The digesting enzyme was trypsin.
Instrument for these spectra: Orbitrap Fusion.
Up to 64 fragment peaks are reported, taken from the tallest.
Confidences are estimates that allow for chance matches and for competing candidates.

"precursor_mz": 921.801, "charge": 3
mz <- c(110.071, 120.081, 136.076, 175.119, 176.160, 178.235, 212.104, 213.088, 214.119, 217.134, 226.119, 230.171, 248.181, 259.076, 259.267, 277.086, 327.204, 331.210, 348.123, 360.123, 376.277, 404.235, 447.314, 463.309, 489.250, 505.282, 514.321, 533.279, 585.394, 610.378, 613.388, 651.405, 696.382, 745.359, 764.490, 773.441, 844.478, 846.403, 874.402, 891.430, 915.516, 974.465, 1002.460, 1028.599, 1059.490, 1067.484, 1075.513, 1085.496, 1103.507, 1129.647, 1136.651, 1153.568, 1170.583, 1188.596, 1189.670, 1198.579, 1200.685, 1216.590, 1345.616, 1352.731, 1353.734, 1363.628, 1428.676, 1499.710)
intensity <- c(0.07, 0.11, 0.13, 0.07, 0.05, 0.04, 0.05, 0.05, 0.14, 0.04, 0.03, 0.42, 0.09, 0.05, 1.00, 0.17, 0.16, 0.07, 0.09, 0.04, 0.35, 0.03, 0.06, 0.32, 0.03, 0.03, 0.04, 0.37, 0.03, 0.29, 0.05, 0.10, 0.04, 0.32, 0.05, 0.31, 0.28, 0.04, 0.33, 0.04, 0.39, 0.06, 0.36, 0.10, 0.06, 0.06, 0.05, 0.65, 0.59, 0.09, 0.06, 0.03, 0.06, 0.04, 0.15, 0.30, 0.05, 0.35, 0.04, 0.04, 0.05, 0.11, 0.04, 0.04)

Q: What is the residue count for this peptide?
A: The peptide has 21 residues.

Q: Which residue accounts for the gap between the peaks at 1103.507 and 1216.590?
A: Observed 113.083, residue mass 113.084, matched to leucine or isoleucine (L/I).

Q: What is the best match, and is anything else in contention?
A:
#1 [TMT6plex]-SSEPDEQTIM[Oxidation]EAATIAAYFSK[TMT6plex] (confident)

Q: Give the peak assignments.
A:
120.081: imm. F
136.076: imm. Y
213.088: int PD
230.171: tag ion
259.076: int M[Oxidation]E-H2O
277.086: int M[Oxidation]E
348.123: int M[Oxidation]EA
376.277: y1
404.235: b2
463.309: y2
505.282: a3
533.279: b3
610.378: y3
745.359: b5
773.441: y4
844.478: y5
846.403: a6
874.402: b6
915.516: y6
974.465: a7
1002.460: b7
1028.599: y7
1075.513: a8
1085.496: b8-H2O
1103.507: b8
1129.647: y8
1188.596: a9
1198.579: b9-H2O
1200.685: y9
1216.590: b9
1345.616: b10-H2O
1363.628: b10
1428.676: b11-CH4SO
1499.710: b12-CH4SO

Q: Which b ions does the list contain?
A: b2, b3, b5, b6, b7, b8, b9 and b10.

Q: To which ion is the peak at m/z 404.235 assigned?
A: The signal at m/z 404.235 is annotated b2: the first 2 residues (SS), charge 1+.